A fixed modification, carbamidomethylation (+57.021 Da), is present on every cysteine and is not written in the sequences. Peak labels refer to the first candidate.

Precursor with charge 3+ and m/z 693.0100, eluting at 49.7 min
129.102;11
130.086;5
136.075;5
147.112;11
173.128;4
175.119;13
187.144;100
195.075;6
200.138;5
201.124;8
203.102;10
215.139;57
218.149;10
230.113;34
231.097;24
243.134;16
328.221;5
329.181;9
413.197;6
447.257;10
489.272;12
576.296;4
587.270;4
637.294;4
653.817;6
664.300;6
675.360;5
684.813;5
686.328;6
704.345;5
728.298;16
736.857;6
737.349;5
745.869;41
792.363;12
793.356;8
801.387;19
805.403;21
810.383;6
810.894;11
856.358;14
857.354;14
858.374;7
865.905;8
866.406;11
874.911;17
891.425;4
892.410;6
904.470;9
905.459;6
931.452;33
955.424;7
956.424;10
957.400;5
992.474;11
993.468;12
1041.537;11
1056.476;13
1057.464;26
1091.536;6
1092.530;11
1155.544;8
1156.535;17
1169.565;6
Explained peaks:
mz,ion
147.112,y1+
218.149,y2+
447.257,y4+
576.296,y5+
805.403,y7+
904.470,y8+
1041.537,y9+
745.869,y13++
810.383,y14++
874.911,y15++
931.452,y16++
215.139,b2+
328.221,b3+
129.102,y1-H2O+
130.086,y1-NH3+
200.138,y2-H2O+
201.124,y2-NH3+
329.181,y3-NH3+
736.857,y13-H2O++
737.349,y13-NH3++
801.387,y14-H2O++
866.406,y15-NH3++
1155.544,b10-NH3+
187.144,a2+
203.102,internal-ET-CO
230.113,internal-TQ
231.097,internal-ET
243.134,internal-LE
587.270,internal-PSHQH
Likeliest peptide: TLLEEPSHQHVTQETQAK via the M+1 peak
Est. probability: 90%
Molecular formula: C88H142N26O32
Backbone bonds with an ion: 11 of 17
Neutral mass: 2076.008 Da (M+1 peak)
Order taken from the database: T1-L2, P6-Q9, T12-Q13, T15-Q16

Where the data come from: Sample origin: Homo sapiens. Sample conditions: run type: fraction series; strain: HEK293; material: cells; dose: 250 µg peptide; fraction: 04. Protein digestion was performed with trypsin. For these spectra the fragmentation method was HCD.